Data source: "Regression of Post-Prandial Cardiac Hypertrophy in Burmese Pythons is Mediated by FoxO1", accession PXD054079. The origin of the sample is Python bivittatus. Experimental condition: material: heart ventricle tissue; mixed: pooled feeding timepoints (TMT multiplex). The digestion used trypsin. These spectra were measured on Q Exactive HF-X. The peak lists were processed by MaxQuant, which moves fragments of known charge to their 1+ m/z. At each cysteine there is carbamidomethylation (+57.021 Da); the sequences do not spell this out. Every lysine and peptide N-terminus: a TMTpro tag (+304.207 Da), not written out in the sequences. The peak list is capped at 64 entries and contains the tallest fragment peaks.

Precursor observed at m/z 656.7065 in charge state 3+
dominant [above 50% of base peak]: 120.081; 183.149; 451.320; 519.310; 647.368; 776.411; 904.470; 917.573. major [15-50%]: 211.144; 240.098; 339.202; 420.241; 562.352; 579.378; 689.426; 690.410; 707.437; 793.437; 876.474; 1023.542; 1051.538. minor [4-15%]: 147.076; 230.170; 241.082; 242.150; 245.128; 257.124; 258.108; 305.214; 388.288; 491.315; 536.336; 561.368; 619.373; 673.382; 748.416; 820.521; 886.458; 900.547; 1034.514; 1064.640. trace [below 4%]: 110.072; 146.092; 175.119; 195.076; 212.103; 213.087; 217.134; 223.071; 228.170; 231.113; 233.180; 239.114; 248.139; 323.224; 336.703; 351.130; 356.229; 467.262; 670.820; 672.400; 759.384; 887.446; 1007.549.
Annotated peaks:
- 120.081: immonium F
- 183.149: internal PI-CO
- 211.144: internal PI
- 217.134: internal FP-CO
- 240.098: internal QE-H2O
- 242.150: internal IQ
- 245.128: internal FP
- 257.124: internal QQ
- 258.108: internal QE
- 305.214: intact tag
- 339.202: internal PIQ
- 420.241: b1
- 451.320: y1
- 467.262: internal PIQQ
- 491.315: a2
- 519.310: b2
- 561.368: y2-H2O
- 562.352: y2-NH3
- 579.378: y2
- 619.373: a3
- 647.368: b3
- 689.426: y3-H2O
- 690.410: y3-NH3
- 707.437: y3
- 748.416: a4
- 759.384: b4-NH3
- 776.411: b4
- 820.521: y4
- 876.474: a5
- 886.458: b5-H2O
- 887.446: b5-NH3
- 900.547: y5-NH3
- 904.470: b5
- 917.573: y5
- 1023.542: a6
- 1034.514: b6-NH3
- 1051.538: b6
- 1064.640: y6
Putative peptide: DVQEQFPIQQK, probability 0.99
Share of listed intensity explained: 89%
Backbone bonds with an ion: 10 of 10
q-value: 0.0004
Precursor neutral mass: 1967.098 Da